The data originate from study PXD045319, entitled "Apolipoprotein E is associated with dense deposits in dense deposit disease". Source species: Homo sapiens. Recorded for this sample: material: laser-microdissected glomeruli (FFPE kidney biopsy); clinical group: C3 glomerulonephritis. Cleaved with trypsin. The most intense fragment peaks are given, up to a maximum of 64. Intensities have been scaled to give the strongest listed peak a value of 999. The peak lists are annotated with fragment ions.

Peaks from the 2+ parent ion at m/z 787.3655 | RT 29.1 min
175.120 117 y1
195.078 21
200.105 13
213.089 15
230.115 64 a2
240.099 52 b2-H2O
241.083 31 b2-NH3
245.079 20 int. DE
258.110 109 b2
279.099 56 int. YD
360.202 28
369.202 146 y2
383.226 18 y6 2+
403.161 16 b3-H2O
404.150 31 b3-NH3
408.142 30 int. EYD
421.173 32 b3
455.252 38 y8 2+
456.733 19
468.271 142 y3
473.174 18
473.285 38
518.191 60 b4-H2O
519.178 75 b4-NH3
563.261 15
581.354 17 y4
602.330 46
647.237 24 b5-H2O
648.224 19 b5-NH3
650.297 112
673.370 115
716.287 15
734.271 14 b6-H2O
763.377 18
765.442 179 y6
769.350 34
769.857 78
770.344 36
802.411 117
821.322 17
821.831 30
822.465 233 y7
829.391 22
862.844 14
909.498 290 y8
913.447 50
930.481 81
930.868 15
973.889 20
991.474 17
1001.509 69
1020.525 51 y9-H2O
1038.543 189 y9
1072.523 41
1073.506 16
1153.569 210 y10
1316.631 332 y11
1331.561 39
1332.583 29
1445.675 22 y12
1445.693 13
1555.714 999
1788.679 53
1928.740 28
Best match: QEYDESGPSIVH[+57.0215]R (very likely)
Modified residues: carbamidomethylation on H12
Molecular formula: C66H100N20O25
Calculated mass: 1572.7168 Da
Cleavages seen: 11 of 12
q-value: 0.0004
Precursor neutral mass: 1572.716 Da
Order not fixed by the main ion series: P8-S9